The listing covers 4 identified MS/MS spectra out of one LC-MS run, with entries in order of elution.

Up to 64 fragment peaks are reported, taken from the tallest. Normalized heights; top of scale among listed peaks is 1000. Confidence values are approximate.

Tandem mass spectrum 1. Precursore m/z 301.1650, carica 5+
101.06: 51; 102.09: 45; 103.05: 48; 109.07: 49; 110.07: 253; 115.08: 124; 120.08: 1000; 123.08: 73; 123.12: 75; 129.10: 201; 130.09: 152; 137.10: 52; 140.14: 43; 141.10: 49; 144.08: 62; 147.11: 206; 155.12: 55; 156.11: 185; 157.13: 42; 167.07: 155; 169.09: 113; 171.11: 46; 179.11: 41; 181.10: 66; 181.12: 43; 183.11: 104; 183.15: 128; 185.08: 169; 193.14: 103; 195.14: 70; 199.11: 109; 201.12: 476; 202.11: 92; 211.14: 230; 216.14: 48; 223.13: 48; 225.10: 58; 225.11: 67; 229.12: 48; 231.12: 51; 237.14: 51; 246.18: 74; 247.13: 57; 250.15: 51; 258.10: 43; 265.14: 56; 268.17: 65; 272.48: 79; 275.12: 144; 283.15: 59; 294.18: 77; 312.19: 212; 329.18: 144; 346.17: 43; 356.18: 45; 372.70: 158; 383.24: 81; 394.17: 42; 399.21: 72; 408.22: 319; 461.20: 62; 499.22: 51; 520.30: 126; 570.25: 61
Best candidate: LPTFDLASHHHVK, probability 0.99
Theoretical neutral mass: 1500.7837 Da | Backbone bonds with an ion: 9 of 12 | Species: Homo sapiens | Observed mass: 1500.789 Da | Residues the ladder does not order: L1-P2, F4-L6
Peaks accounted for:
110.07: H immonium
120.08: F immonium
129.10: y1-H2O
130.09: y1-NH3
147.11: y1
171.11: internal PT-CO
181.10: internal PT-H2O
183.15: a2
199.11: internal PT
201.12: internal DL-CO
211.14: b2
225.10: internal SH
229.12: internal DL
237.14: internal HV
246.18: y2
247.13: internal HH-CO
272.48: y7(3+)
275.12: internal HH
294.18: b3-H2O
312.19: b3
329.18: y5(2+)
346.17: internal PTF
372.70: y6(2+)
383.24: y3
399.21: y7-H2O(2+)
408.22: y7(2+)
461.20: internal PTFD
499.22: internal SHHH
520.30: y4

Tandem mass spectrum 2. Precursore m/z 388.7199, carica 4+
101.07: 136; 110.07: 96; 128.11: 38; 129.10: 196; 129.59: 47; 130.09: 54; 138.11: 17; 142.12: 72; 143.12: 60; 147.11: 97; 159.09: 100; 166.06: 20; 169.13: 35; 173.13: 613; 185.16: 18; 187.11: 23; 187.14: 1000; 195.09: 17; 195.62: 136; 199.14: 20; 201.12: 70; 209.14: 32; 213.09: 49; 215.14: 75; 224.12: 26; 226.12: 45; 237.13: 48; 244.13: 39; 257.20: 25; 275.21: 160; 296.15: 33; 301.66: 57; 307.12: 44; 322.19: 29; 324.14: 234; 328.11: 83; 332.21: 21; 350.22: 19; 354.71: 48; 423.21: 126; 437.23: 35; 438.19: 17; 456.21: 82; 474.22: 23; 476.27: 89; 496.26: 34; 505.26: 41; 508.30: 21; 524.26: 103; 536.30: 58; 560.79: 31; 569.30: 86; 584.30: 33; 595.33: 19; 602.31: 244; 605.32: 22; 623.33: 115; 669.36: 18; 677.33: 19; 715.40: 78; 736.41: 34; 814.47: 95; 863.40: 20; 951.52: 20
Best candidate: TISIWHVLPDDKK, probability 0.99
Theoretical neutral mass: 1550.8457 Da | Backbone bonds with an ion: 10 of 12 | Species: Homo sapiens | Observed mass: 1550.850 Da | Residues the ladder does not order: T1-I2, S3-I4
Peaks accounted for:
110.07: H immonium
129.10: y1-H2O
129.59: y2-NH3(2+)
130.09: y1-NH3
138.11: y2(2+)
147.11: y1
159.09: W immonium
173.13: internal IS-CO
187.11: y3-NH3(2+)
187.14: a2
195.62: y3(2+)
201.12: internal IS
209.14: internal HV-CO
213.09: internal PD
215.14: b2
237.13: internal HV
244.13: y4-H2O(2+)
257.20: y2-H2O
275.21: y2
296.15: internal WH-CO
301.66: y5(2+)
324.14: internal WH
328.11: internal PDD
350.22: internal HVL
423.21: internal WHV
437.23: internal IWH
456.21: internal PDDK
476.27: y8(2+)
505.26: y4
524.26: internal SIWH
536.30: internal IWHV
560.79: y9-NH3(2+)
569.30: y9(2+)
584.30: y5-H2O
602.31: y5
669.36: y11(2+)
715.40: y6
814.47: y7
951.52: y8

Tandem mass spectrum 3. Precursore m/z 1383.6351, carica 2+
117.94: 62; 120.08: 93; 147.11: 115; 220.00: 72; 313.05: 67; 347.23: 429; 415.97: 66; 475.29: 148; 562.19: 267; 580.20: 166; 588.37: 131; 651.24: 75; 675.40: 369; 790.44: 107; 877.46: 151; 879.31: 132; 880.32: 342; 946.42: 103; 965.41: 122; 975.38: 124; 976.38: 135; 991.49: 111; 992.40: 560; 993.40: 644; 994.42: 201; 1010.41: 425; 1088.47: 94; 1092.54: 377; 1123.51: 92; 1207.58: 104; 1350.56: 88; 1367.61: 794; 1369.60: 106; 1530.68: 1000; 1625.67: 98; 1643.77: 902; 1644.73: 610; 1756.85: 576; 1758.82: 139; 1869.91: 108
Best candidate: ESFSM(ox)ANNIILYC(cam)DTNSDSLQSLK, probability 0.99
Theoretical neutral mass: 2765.2524 Da | Backbone bonds with an ion: 14 of 23 | Species: Homo sapiens | Observed mass: 2765.256 Da | Residues the ladder does not order: E1-N8, T15-N16, S22-L23
Peaks accounted for:
120.08: F immonium
147.11: y1
347.23: y3
475.29: y4
580.20: b5-H2O
588.37: y5
651.24: b6-H2O
675.40: y6
790.44: y7
877.46: y8
880.32: b8-NH3
992.40: b9-H2O
993.40: b9-NH3
1010.41: b9
1092.54: y10
1123.51: b10
1207.58: y11
1350.56: y12-NH3
1367.61: y12
1530.68: y13
1643.77: y14
1756.85: y15
1869.91: y16

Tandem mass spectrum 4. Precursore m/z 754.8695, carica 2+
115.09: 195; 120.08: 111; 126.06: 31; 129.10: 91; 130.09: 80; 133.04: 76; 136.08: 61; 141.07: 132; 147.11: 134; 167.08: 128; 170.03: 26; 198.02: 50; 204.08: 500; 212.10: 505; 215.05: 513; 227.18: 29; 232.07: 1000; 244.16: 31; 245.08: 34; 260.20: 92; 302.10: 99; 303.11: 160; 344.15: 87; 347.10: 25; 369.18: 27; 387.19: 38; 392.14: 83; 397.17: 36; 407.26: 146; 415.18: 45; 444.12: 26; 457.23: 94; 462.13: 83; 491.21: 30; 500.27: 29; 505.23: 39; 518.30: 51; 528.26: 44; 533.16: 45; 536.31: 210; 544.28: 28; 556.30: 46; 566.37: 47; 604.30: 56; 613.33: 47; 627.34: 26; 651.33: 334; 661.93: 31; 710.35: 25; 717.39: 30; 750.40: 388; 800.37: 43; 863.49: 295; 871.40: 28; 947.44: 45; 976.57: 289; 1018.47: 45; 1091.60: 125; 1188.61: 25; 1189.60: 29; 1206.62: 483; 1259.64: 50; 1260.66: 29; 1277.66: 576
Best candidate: AC(cam)AN(deam)DLLVDEFLK, probability 0.99
Theoretical neutral mass: 1507.7228 Da | Backbone bonds with an ion: 11 of 12 | Species: Homo sapiens | Observed mass: 1507.724 Da | Residues the ladder does not order: A1-C2
Peaks accounted for:
120.08: F immonium
129.10: y1-H2O
130.09: y1-NH3
133.04: C(cam) immonium
147.11: y1
204.08: a2
227.18: internal LL
232.07: b2
245.08: internal DE
260.20: y2
302.10: internal AN(deam)D
303.11: b3
344.15: internal N(deam)DL
392.14: internal DEF
407.26: y3
415.18: internal AN(deam)DL
457.23: internal N(deam)DLL
462.13: internal C(cam)AN(deam)D
491.21: internal VDEF
505.23: internal DEFL
518.30: y4-H2O
533.16: b5
536.31: y4
651.33: y5
710.35: y12-H2O(2+)
750.40: y6
863.49: y7
976.57: y8
1091.60: y9
1188.61: y10-H2O
1189.60: y10-NH3
1206.62: y10
1259.64: y11-H2O
1277.66: y11

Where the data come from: The biological material was derived from Homo sapiens. Experimental condition: tag: FLAG. Proteolysis was carried out with trypsin. Fragmentation type: HCD.